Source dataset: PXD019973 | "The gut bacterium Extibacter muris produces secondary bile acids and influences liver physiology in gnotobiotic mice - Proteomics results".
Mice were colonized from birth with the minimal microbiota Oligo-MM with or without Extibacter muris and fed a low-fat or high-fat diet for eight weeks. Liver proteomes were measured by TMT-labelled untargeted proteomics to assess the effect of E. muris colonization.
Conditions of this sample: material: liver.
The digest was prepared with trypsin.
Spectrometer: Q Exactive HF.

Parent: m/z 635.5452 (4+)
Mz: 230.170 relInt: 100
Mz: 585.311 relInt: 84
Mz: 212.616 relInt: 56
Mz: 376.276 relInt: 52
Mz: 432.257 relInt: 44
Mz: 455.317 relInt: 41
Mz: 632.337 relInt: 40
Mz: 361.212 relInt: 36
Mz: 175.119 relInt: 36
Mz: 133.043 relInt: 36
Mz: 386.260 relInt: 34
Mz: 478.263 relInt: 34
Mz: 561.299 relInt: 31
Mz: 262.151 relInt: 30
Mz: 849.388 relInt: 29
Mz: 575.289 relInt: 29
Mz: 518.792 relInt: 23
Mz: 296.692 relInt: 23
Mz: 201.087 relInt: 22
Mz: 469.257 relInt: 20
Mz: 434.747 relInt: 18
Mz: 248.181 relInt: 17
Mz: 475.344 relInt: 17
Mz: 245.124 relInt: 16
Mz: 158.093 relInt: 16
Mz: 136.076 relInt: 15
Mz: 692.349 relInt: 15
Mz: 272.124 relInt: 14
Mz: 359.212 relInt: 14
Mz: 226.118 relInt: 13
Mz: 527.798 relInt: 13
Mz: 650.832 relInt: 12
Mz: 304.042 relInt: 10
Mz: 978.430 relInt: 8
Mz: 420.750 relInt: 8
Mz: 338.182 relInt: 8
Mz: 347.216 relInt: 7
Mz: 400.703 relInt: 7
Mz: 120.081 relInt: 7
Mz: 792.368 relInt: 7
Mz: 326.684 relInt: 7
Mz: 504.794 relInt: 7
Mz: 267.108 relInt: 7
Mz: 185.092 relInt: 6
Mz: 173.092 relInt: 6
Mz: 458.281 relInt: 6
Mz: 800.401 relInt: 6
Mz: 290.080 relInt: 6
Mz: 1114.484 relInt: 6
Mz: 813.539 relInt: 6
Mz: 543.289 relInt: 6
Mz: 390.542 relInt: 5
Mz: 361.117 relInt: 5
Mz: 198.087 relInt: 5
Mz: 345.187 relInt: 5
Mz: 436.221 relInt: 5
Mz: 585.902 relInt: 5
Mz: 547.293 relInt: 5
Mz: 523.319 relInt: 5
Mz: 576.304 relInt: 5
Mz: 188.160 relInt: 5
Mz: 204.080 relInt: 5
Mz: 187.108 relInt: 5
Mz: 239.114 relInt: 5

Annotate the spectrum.
175.119 [y1 +R], 262.151 [y2 +S], 432.257 [y4 +AV], 561.299 [y5 +E], 632.337 [y6 +A], 792.368 [y7 +C[+57.0215]], 849.388 [y8 +G], 978.430 [y9 +E], 455.317 [b2 +PK[+229.1629]], 296.692 [b3^2+ +H], 434.747 [b5^2+ +EF], 478.263 [b6^2+ +S], 527.798 [b7^2+ +V], 585.311 [b8^2+ +D], 390.542 [b8^3+], 650.832 [b9^2+ +M], 158.093 [y1-NH3], 245.124 [y2-NH3], 543.289 [y5-H2O], 469.257 [b6-H2O^2+], 518.792 [b7-H2O^2+], 576.304 [b8-H2O^2+], 692.349 [b10-H2O^2+], 173.092 [internal AE-CO], 187.108 [internal SV], 201.087 [internal AE], 239.114 [internal HE-CO], 267.108 [internal HE], 272.124 [internal AEA], 290.080 [internal C[+57.0215]E], 361.117 [internal C[+57.0215]AE], 120.081 [imm(F)], 133.043 [imm(C(cam))], 230.170 [tag ion]

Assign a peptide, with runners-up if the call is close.
PK[+229.1629]HEFSVDMTC[+57.0215]EGC[+57.0215]AEAVSR - confident, 99%